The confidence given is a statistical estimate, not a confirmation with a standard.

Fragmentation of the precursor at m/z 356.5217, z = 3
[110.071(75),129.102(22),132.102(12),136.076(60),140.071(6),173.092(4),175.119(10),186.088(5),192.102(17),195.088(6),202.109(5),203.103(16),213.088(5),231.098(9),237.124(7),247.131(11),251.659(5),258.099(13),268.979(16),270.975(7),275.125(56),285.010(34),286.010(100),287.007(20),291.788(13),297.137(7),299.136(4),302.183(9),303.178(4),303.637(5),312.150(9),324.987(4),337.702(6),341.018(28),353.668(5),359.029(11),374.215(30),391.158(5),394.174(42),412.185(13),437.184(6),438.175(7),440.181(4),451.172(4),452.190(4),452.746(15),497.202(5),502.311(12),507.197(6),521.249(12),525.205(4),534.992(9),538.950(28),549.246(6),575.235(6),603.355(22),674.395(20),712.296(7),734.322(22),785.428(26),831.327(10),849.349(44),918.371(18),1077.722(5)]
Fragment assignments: [(175.12, "y1 +R"), (303.18, "y2 +Q"), (374.22, "y3 +A"), (502.31, "y4 +K"), (251.66, "y4++"), (603.36, "y5 +T"), (302.18, "y5++"), (674.40, "y6 +A"), (337.70, "y6++"), (452.75, "y8++ +TE"), (785.43, "y7-H2O"), (237.12, "a2"), (136.08, "Imm-Y")]
Sequence: YTEATKAQR
Assignment confidence: 99%
Monoisotopic mass: 1066.5407 Da | Error: +2.4 ppm | Bond coverage: 7 of 8 | Protein: Splicing factor 3B subunit 3 (SF3B3, Q15393) | Protein positions: 807-815 | Measured neutral mass: 1066.543 Da | Residues the ladder does not order: T2-E3
Looks chimeric with: HHHHGQDSL/3 at m/z 356.50, with y1 132.10, b2 275.13, b3 412.19, b4 549.25, b6 734.32, b7 849.35

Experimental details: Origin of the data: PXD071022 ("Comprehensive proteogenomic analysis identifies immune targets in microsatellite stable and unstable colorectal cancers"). Sample species: Homo sapiens. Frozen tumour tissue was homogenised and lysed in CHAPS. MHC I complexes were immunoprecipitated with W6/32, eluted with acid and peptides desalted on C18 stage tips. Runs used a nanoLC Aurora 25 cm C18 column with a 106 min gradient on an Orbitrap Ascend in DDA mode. Sample details: material: primary tumor tissue (colon); clinical group: colorectal adenocarcinoma; extract: HLA class I peptides (W6/32 immunoprecipitation). Enzyme field: none; sample not digested. Recorded on Orbitrap Ascend.